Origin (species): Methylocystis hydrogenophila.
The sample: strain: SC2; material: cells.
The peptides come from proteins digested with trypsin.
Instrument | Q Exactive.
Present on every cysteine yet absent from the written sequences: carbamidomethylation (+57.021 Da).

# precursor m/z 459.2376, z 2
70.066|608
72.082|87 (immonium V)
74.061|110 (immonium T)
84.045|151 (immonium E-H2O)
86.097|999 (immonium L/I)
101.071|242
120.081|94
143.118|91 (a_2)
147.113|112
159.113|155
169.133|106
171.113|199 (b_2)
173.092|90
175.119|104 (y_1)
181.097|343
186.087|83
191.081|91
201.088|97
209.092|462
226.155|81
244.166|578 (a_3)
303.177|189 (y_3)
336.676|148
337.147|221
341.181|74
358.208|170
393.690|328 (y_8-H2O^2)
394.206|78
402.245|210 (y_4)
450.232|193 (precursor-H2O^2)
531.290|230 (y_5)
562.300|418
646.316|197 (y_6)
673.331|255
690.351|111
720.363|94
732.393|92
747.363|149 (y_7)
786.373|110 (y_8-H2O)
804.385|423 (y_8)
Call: LGTDEVGAR (99%)
Elemental formula: C37H64N12O15; Calculated mass: 916.4614 Da; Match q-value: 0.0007; Precursor neutral mass: 916.461 Da; Residues the ladder does not order: G7-A8